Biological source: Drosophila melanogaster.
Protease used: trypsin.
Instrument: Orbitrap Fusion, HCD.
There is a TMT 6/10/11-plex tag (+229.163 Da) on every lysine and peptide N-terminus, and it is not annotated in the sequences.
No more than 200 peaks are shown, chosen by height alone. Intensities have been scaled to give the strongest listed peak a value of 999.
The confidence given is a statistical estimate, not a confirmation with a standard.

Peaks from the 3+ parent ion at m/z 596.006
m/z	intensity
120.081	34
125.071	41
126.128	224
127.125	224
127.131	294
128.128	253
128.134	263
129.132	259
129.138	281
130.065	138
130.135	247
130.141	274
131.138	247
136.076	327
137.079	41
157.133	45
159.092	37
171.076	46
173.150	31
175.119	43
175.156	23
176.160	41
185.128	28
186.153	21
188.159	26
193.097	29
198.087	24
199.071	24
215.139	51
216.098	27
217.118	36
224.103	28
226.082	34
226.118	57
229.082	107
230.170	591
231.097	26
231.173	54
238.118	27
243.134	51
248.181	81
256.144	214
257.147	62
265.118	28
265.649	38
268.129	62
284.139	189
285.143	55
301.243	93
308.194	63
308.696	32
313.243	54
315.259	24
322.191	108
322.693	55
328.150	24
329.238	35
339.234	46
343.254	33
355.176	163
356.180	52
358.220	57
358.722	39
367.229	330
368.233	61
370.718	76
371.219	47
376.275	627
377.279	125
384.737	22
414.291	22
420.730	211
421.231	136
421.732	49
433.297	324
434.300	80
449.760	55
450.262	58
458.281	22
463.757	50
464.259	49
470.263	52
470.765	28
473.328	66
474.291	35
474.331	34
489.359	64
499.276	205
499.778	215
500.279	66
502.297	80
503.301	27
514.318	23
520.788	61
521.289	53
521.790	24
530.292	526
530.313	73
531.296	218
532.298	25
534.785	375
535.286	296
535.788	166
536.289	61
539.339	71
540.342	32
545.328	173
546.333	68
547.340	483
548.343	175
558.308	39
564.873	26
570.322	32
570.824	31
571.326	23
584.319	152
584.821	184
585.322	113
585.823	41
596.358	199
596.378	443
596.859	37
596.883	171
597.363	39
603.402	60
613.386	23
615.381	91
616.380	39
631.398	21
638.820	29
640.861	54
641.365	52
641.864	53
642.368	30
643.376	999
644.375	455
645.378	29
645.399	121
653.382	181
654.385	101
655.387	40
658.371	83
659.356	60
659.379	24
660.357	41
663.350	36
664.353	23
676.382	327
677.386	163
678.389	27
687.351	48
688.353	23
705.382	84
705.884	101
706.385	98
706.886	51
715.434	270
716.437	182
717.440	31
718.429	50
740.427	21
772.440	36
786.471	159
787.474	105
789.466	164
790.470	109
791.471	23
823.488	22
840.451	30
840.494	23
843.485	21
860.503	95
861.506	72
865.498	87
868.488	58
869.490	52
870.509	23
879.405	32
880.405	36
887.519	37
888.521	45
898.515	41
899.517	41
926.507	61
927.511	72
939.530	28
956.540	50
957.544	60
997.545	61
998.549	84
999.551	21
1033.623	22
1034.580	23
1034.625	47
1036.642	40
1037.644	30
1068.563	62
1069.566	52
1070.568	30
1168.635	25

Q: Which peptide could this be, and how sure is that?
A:
- HYLPWALENGK	high, 99%

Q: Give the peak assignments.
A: 643.376 -> b3, 376.275 -> y1, 230.170 -> intact tag, 530.292 -> b2, 547.340 -> y3, 644.375 -> b3 M+1, 367.229 -> b1, 676.382 -> y4, 136.076 -> Imm-Y, 433.297 -> y2, 127.131 -> reporter, 129.138 -> reporter, 130.141 -> reporter, 128.134 -> reporter, 129.132 -> reporter, 128.128 -> reporter, 131.138 -> reporter, 130.135 -> reporter, 127.125 -> reporter, 126.128 -> reporter, 531.296 -> b2 M+1, 499.778 -> b6^2 M+1, 256.144 -> internal PW-28, 499.276 -> b6^2, 284.139 -> internal PW, 548.343 -> y3 M+1, 789.466 -> y5, 677.386 -> y4 M+1, 355.176 -> internal PWA, 377.279 -> y1 M+1, 790.470 -> y5 M+1, 322.191 -> b3^2, 860.503 -> y6, 615.381 -> a3, 658.371 -> y4-18, 502.297 -> a2, 434.300 -> y2 M+1, 370.718 -> b4^2, 530.313 -> y3-17, 927.511 -> b5 M+1, 861.506 -> y6 M+1, 500.279 -> b6^2 M+2, 257.147 -> internal PW-28 M+1, 997.545 -> b6, 926.507 -> b5, 368.233 -> b1 M+1, 659.356 -> y4-17, 285.143 -> internal PW M+1, 322.693 -> b3^2 M+1, 231.173 -> intact tag M+1, 356.180 -> internal PWA M+1, 215.139 -> internal LE-28, 243.134 -> internal LE, 463.757 -> b5^2, 464.259 -> b5^2 M+1, 371.219 -> b4^2 M+1, 339.234 -> a1, 157.133 -> internal AL-28, 898.515 -> a5, 137.079 -> Imm-Y M+1, 899.517 -> a5 M+1, 660.357 -> y4-17 M+1, 616.380 -> a3 M+1, 265.649 -> b2^2, 159.092 -> Imm-W, 772.440 -> y5-17, 645.378 -> b3 M+2, 185.128 -> internal AL, 503.301 -> a2 M+1, 678.389 -> y4 M+2, 532.298 -> b2 M+2, 659.379 -> y4-18 M+1, 791.471 -> y5 M+2, 740.427 -> b4

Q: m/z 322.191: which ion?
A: m/z 322.191 is assigned as b3^2, that is, the first 3 residues (HYL), charge 2+.

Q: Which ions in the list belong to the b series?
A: b1, b2, b3, b4, b5 and b6.

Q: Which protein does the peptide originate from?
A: Ubiquinone biosynthesis protein COQ4 homolog, mitochondrial (Coq4, Q9VVG6), residues 225 to 235 (shared; other genes: 1).